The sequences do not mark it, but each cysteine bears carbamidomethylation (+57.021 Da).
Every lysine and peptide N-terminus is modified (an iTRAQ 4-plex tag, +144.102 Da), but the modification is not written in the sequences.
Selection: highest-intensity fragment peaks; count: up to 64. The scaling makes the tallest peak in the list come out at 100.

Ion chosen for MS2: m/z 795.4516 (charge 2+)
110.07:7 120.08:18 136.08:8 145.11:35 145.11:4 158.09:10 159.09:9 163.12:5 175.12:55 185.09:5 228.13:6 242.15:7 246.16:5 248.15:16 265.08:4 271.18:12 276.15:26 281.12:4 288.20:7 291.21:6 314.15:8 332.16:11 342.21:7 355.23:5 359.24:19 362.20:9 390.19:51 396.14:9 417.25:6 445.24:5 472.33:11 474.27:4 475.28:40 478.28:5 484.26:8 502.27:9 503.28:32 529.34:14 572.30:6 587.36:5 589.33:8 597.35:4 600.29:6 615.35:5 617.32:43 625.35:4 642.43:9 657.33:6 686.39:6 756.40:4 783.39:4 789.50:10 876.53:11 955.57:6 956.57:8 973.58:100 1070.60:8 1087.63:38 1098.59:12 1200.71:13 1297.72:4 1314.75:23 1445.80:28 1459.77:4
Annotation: 175.12 y1, 288.20 y2, 359.24 y3, 472.33 y4, 529.34 y5, 642.43 y6, 789.50 y7, 876.53 y8, 973.58 y9, 1087.63 y10, 1200.71 y11, 1314.75 y12, 276.15 b1, 390.19 b2, 503.28 b3, 617.32 b4, 158.09 y1-NH3, 271.18 y2-NH3, 342.21 y3-NH3, 955.57 y9-H2O, 956.57 y9-NH3, 1070.60 y10-NH3, 1297.72 y12-NH3, 600.29 b4-NH3, 783.39 b6-H2O, 248.15 a1, 362.20 a2, 475.28 a3, 589.33 a4, 185.09 PS internal, 228.13 NL internal, 242.15 GIA internal, 314.15 PSF-H2O internal, 332.16 PSF internal, 355.23 LGIA internal, 445.24 PSFL internal, 502.27 PSFLG internal, 615.35 PSFLGI internal, 120.08 immonium F, 145.11 tag ion
Sequences that fit: {"MNLNPSFLGIALR": "99%"}
PTMs: only the fixed ones
Elemental formula: C69[13C]3H120N19[15N]O18S
Precursor error: +0.3 ppm
Intensity explained: 81%
Backbone bonds with an ion: 12 of 12
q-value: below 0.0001
Species: Mus musculus
Measured neutral mass: 1588.889 Da

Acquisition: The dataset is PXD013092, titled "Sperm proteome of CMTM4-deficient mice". Derived from Mus musculus. Conditions of this sample: material: sperm; itraq mix: Cmtm4 knockout and wild type. Proteolysis: trypsin. The mass spectrometer used for acquisition was Q Exactive.